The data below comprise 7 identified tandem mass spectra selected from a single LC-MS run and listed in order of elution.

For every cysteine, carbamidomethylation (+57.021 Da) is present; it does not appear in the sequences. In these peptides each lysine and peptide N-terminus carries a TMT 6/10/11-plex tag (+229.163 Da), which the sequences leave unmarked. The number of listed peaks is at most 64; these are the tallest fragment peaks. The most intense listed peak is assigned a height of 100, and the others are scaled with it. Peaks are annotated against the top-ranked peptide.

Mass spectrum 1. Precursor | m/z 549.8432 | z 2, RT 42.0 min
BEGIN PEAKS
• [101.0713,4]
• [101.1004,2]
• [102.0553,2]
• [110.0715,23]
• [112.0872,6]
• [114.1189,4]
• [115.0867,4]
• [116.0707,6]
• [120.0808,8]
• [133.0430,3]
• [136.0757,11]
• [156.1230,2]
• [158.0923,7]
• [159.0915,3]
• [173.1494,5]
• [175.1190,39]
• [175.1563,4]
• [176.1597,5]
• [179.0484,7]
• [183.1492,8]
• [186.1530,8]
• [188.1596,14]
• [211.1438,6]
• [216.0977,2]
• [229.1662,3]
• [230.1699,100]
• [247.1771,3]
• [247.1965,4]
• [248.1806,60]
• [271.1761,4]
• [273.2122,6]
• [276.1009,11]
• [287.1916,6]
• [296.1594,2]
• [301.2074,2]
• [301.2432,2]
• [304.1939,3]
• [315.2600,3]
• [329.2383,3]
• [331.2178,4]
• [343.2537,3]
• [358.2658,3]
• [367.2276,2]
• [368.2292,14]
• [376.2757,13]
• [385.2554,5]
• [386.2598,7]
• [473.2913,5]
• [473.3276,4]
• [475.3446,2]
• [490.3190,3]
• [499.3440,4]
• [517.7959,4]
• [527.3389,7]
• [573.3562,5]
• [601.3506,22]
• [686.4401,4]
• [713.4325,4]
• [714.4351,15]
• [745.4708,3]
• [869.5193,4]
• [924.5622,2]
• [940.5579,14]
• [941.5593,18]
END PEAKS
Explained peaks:
  230.1699 whole tag
  175.1190 y1
  601.3506 b4
  714.4351 b5
  368.2292 y3-NH3
  158.0923 y1-NH3
  386.2598 b2
  112.0872 immonium R-NH3
  287.1916 b1
  385.2554 y3
  573.3562 a4
  473.2913 b3
  686.4401 a5
  713.4325 y6
  271.1761 y2-NH3
  101.0713 immonium Q
  358.2658 a2
Candidate: GVSQLPLR
Confidence: confident
Precursor error: -3.8 ppm
Bond coverage: 6 of 7
Protein: Bifunctional purine biosynthesis protein ATIC (ATIC, I3J5T1)
Order not shown by the fragments: P6-L7

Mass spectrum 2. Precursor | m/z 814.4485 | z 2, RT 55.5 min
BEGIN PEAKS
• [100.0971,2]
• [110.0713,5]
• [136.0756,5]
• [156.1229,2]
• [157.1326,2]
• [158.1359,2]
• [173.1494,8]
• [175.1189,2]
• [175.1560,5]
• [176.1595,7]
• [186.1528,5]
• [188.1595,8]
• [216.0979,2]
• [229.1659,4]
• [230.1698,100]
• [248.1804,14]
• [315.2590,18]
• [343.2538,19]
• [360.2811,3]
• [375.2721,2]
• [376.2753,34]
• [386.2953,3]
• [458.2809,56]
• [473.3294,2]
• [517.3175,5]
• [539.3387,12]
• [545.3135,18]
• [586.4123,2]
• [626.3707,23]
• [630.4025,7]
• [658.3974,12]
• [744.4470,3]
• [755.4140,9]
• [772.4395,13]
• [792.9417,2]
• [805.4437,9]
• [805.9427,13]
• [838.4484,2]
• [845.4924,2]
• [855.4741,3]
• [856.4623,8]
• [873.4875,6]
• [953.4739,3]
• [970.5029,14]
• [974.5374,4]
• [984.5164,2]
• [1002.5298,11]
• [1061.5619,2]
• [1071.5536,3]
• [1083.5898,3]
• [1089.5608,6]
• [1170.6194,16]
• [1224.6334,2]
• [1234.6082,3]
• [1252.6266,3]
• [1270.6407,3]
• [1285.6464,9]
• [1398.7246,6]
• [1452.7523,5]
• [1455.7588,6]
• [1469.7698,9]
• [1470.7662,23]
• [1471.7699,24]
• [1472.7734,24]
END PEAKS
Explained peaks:
  230.1698 whole tag
  458.2809 b2
  376.2753 y1
  626.3707 y3
  343.2538 b1
  315.2590 a1
  545.3135 b3
  1170.6194 y8
  970.5029 y6
  805.9427 prec-NH3++
  772.4395 b5
  539.3387 y2
  658.3974 b4
  1002.5298 b7
  805.4437 prec-H2O++
  1285.6464 y9
  755.4140 y4
  856.4623 y5
  630.4025 a4
  873.4875 b6
  1089.5608 b8
  517.3175 a3
  136.0756 immonium Y
  974.5374 a7
  855.4741 b6-H2O
  744.4470 a5
  1083.5898 y7
  1252.6266 b9
  953.4739 y6-NH3
  1071.5536 b8-H2O
  1234.6082 b9-H2O
  984.5164 b7-H2O
  845.4924 a6
  1224.6334 a9
  216.0979 int. NT
  1061.5619 a8
  838.4484 y5-H2O
Candidate: LDSLNTESYK
Confidence: confident
Precursor error: -2.8 ppm
Bond coverage: 9 of 9
Protein: 14-3-3 protein beta/alpha-A (LOC100689836, I3J3G0)
Order not shown by the fragments: none

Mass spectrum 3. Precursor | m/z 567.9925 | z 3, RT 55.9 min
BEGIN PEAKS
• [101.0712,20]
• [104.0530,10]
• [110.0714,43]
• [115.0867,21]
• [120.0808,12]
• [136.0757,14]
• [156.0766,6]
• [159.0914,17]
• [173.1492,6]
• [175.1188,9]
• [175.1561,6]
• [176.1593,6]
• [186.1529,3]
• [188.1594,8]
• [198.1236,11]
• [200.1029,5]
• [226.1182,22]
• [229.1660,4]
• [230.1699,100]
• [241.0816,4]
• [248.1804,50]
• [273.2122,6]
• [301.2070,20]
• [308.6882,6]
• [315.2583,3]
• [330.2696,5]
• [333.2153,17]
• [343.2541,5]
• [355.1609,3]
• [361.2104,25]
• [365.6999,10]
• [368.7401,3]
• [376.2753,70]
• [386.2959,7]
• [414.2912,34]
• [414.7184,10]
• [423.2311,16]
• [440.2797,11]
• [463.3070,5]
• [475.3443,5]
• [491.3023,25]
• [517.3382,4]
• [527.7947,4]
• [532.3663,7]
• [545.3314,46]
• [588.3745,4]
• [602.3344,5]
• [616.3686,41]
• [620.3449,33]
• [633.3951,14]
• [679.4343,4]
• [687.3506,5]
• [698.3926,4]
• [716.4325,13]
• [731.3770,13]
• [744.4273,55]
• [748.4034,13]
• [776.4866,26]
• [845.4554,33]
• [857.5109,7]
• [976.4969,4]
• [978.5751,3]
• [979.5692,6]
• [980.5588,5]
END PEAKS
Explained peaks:
  230.1699 whole tag
  376.2753 y1
  744.4273 b5
  545.3314 b3
  616.3686 b4
  414.2912 b2
  620.3449 y3
  845.4554 y5
  491.3023 y2
  226.1182 int. PQ
  101.0712 immonium Q
  301.2070 b1
  423.2311 y5++
  716.4325 a5
  748.4034 y4
  731.3770 y4-NH3
  198.1236 int. PQ-CO
  414.7184 y5-NH3++
  104.0530 immonium M
  365.6999 y4-H2O++
  857.5109 b6
  386.2959 a2
  273.2122 a1
  602.3344 y3-H2O
  200.1029 int. AQ
  588.3745 a4
  517.3382 a3
  355.1609 int. PQE
Candidate: AIMAQLPQEDK
Confidence: confident
Precursor error: +1.2 ppm
Bond coverage: 10 of 10
Protein: Catenin alpha-1 (ctnna1, I3KMH7)
Order not shown by the fragments: none

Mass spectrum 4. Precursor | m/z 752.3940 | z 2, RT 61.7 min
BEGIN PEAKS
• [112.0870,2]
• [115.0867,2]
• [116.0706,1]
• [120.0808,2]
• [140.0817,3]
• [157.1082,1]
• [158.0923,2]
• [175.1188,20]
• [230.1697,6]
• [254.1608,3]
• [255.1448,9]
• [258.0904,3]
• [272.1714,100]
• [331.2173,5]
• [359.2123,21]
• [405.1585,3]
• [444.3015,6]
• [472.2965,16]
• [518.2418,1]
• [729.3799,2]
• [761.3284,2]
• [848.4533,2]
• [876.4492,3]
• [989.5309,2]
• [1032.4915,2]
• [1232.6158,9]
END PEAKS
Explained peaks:
  272.1714 y2
  359.2123 b1
  175.1188 y1
  472.2965 b2
  1232.6158 b9
  255.1448 y2-NH3
  444.3015 a2
  230.1697 whole tag
  331.2173 a1
  254.1608 y2-H2O
  405.1585 int. PCF
  258.0904 int. PC
  876.4492 b5
  729.3799 b4
  158.0923 y1-NH3
  848.4533 a5
  112.0870 immonium R-NH3
  989.5309 b6
  1032.4915 y9
  120.0808 immonium F
  518.2418 int. IPCF
  157.1082 y1-H2O
Candidate: EIPCFIAGDPR
Confidence: confident
Precursor error: -1.3 ppm
Bond coverage: 7 of 10
Protein: Myeloid-specific peroxidase (mpx, I3J6I9)
Order not shown by the fragments: P3-C4, A7-D9

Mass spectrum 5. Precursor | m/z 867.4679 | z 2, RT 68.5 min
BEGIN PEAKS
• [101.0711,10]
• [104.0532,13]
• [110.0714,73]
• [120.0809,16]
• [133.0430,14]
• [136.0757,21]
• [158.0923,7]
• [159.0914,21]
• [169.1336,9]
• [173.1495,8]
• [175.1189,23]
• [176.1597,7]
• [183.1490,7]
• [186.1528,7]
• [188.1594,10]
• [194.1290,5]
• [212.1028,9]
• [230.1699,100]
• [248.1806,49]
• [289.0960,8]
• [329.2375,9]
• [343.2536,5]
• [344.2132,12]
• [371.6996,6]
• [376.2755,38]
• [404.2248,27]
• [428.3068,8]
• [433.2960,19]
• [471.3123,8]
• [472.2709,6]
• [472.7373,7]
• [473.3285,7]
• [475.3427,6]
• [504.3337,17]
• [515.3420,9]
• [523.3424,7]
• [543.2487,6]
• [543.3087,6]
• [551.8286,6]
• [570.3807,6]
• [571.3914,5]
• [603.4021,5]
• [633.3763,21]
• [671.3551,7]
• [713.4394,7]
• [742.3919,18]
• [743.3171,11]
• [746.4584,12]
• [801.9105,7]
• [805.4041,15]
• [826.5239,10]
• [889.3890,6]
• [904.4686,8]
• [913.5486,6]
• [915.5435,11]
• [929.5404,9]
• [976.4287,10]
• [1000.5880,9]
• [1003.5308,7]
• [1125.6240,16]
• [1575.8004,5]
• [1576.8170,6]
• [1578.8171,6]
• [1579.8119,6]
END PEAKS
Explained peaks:
  230.1699 whole tag
  404.2248 y4
  175.1189 y1
  120.0809 immonium F
  805.4041 b5
  344.2132 b1
  101.0711 immonium Q
  929.5404 y9
  904.4686 b6
  158.0923 y1-NH3
  1003.5308 b7
  472.2709 b2
  543.3087 b3
Candidate: NQAFDVVLVDTAGR
Confidence: confident
Precursor error: -5.7 ppm
Bond coverage: 8 of 13
Protein: SRP receptor subunit alpha (SRPRA, A0A669B9B8)
Order not shown by the fragments: F4-D5, L8-D10, T11-G13
Likely co-fragmented peptide: GPDTAAMAASNASTPSPSADLLGIR (3+, m/z 867.44): y5 571.3914, b5 671.3551, b6 742.3919, y11 1125.6240

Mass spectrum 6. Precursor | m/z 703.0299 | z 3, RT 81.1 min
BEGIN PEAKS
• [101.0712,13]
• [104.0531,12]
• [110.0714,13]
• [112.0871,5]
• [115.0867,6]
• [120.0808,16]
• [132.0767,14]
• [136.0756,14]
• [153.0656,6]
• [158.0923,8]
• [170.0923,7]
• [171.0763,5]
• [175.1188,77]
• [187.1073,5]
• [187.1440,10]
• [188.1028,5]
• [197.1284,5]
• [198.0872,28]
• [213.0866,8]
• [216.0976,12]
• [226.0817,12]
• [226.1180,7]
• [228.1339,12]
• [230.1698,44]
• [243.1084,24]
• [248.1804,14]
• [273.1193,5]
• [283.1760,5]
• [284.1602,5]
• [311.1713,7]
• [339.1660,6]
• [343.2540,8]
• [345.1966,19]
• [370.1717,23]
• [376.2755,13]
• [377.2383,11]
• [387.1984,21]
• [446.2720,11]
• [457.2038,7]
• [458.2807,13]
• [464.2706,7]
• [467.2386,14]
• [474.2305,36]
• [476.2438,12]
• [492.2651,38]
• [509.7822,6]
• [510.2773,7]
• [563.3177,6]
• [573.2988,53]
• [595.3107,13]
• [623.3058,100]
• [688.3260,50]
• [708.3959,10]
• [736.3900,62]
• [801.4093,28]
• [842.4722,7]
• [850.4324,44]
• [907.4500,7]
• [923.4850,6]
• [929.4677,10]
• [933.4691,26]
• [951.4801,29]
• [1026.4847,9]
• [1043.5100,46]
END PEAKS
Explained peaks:
  623.3058 b3
  175.1188 y1
  736.3900 b4
  573.2988 y5
  688.3260 y6
  1043.5100 y9
  850.4324 b5
  230.1698 whole tag
  492.2651 b2
  474.2305 y4
  951.4801 b6
  198.0872 int. NT-H2O
  801.4093 y7
  933.4691 b6-H2O
  243.1084 int. NQ
  370.1717 y3-NH3
  387.1984 y3
  345.1966 b1
  120.0808 immonium F
  101.0712 immonium Q
  595.3107 a3
  104.0531 immonium M
  228.1339 int. IN
  216.0976 int. NT
  708.3959 a4
  929.4677 y8
  1026.4847 y9-NH3
  213.0866 int. PD
  158.0923 y1-NH3
  464.2706 a2
  457.2038 y4-NH3
  923.4850 a6
  187.1073 int. VS
  284.1602 int. VSP
  112.0871 immonium R-NH3
  188.1028 int. NT-CO
  273.1193 y2-NH3
Candidate: DFMINTINQLDVSPDR
Confidence: confident
Precursor error: +2.9 ppm
Bond coverage: 14 of 15
Protein: Collagen type VI alpha 3 chain (COL6A3, A0A669BIT2)
Order not shown by the fragments: P14-D15

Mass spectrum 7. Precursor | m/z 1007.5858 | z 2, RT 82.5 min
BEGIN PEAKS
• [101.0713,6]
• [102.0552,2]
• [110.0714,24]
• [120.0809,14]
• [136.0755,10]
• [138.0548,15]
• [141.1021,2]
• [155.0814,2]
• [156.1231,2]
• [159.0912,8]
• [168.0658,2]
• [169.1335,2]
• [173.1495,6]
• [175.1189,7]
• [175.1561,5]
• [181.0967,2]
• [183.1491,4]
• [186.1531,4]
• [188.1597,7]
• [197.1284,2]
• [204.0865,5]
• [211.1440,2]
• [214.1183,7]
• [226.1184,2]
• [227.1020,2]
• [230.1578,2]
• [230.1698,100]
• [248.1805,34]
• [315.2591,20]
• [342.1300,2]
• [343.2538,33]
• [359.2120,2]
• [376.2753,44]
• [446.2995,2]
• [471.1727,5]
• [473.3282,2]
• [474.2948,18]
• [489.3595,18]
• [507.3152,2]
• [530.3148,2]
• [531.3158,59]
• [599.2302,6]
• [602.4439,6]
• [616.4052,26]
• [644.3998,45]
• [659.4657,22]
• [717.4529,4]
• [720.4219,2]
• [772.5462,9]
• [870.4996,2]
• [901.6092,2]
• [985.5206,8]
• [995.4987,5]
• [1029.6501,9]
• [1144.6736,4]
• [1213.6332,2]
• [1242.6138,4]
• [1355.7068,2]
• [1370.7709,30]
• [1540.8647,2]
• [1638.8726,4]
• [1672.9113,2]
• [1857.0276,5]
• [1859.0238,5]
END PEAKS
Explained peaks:
  230.1698 whole tag
  531.3158 b3
  644.3998 b4
  376.2753 y1
  343.2538 b1
  1370.7709 y10
  616.4052 a4
  659.4657 y4
  315.2591 a1
  474.2948 b2
  489.3595 y2
  772.5462 y5
  1029.6501 y7
  985.5206 b7
  599.2302 int. PEDEQ
  602.4439 y3
  101.0713 immonium Q
  471.1727 int. PEDE
  1144.6736 y8
  183.1491 int. IP-CO
  1242.6138 b9
  1355.7068 b10
  342.1300 int. PED
  227.1020 int. PE
  870.4996 b6
  446.2995 a2
  102.0552 immonium E
  211.1440 int. IP
  1540.8647 y12
Candidate: IMGIPEDEQIGLLK
Confidence: confident
Precursor error: -0.8 ppm
Bond coverage: 11 of 13
Protein: Myosin-9 (MYH9, A0A669EBV6)
Order not shown by the fragments: P5-E6, E8-Q9

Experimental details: Sample origin: Oreochromis niloticus niloticus. The sample: fraction: 10. The enzyme used for digestion was trypsin. The instrument in this experiment was Q Exactive; ions were fragmented by HCD.